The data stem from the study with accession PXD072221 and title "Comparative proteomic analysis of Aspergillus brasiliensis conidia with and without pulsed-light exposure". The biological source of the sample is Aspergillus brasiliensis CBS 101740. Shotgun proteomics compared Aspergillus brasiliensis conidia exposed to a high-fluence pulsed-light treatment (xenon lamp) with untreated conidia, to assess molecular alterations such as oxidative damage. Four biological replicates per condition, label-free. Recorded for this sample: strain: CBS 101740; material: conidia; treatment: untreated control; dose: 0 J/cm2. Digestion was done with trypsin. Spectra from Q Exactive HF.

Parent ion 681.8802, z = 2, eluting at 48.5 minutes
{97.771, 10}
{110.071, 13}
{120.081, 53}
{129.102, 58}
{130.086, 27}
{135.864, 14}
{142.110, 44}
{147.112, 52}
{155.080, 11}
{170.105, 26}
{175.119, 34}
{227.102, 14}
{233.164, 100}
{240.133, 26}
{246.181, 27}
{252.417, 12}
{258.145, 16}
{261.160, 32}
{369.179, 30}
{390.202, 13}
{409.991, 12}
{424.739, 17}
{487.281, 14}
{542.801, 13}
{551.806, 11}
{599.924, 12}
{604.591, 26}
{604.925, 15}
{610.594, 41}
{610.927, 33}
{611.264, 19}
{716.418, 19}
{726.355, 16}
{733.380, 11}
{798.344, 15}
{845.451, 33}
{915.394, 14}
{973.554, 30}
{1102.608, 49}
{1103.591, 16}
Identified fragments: 147.112: y1, 246.181: y2, 716.418: y6, 973.554: y8, 487.281: y8^2+, 551.806: y9^2+, 261.160: b2, 390.202: b3, 129.102: y1-H2O, 130.086: y1-NH3, 542.801: y9-H2O^2+, 233.164: a2, 240.133: internal-EK-H2O, 258.145: internal-EK, 120.081: Imm-F
Match: FIEKEIEEVVK
Match confidence: 99%
Calculated mass: 1361.7442 Da
Bonds covered: 5 of 10
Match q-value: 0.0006
From protein: 5-methyltetrahydropteroyltriglutamate--homocysteine S-methyltransferase (ASPBRDRAFT_31046, A0A1L9UI03)
Neutral mass: 1361.746 Da